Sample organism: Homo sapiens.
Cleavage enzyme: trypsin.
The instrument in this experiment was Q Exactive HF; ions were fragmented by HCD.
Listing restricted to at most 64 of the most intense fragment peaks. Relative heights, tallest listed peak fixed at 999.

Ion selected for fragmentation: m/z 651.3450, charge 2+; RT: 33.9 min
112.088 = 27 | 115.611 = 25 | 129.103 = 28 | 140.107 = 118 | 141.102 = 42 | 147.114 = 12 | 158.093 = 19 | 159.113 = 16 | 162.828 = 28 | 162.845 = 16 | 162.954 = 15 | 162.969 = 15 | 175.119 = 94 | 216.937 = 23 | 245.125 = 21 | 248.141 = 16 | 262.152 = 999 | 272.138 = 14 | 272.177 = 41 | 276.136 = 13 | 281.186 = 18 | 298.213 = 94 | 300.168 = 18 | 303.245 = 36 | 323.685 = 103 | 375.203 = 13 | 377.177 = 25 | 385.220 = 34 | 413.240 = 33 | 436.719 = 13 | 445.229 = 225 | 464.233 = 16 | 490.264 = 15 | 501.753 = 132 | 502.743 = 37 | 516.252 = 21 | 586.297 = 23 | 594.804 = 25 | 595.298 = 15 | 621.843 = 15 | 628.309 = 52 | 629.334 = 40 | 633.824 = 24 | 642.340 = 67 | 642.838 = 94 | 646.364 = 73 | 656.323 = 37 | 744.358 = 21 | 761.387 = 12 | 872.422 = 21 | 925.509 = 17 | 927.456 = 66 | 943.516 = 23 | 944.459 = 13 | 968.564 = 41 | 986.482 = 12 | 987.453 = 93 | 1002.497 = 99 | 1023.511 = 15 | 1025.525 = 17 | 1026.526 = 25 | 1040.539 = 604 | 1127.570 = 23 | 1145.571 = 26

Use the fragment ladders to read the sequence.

The precursor, m/z 651.3450 with charge state 2+, has neutral mass 1300.675 Da.

Start at 19.018 (water plus a proton) and follow the y series from the C-terminus:
y1 175.119: +156.101 = R
y2 262.152: +87.033 = S
y3 377.177: +115.025 = D
y5 646.364: +269.187 = possibly L/I + R
y6 761.387: +115.023 = D
Mass difference, last y ion to MH+: 540.30 = an unassigned stretch

Starting from a proton (1.007), the b series reads from the N-terminus:
b(n) 298.213: +297.206 = an unassigned stretch
b(n) 413.240: +115.027 = D
b(n) 656.323: +243.083 = possibly D + Q, or E + N, or G + W
b(n) 925.509: +269.186 = possibly L/I + R
b(n) 1040.539: +115.030 = D
b(n) 1127.570: +87.031 = S
The whole peptide (MH+ - H2O) lies 156.10 above the last b ion, matching R

Between the cleavages of b 413.240 and y 761.387, by the precursor mass: 128.06 = Q

Result: {297.206}DQD{269.186}DSR, incomplete where a mass is shown.

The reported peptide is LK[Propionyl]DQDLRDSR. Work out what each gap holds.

LK[Propionyl] accounts for the 297.206 gap (calc. 297.205).
LR accounts for the 269.186 gap (calc. 269.185).
Whole peptide: calculated 1300.674 Da, measured 1300.675.

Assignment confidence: 90%
Marked peaks: y1 (175.12), y2 (262.15), y3 (377.18), y5 (646.36), y5++ (323.69), y6 (761.39), y7++ (445.23), y8++ (502.74), y9++ (594.80), b2 (298.21), b3 (413.24), b5 (656.32), b7 (925.51), b8 (1040.54), b9 (1127.57), y1-NH3 (158.09), y2-NH3 (245.13), y4-NH3 (516.25), y5-NH3 (629.33), y6-NH3 (744.36), y7-NH3 (872.42), y7-NH3++ (436.72), y8-NH3 (987.45), b2-NH3 (281.19), b8-NH3 (1023.51), precursor-H2O++ (642.34), precursor-NH3++ (642.84), int. RD (272.14), int. DLR (385.22), immonium R-NH3 (112.09)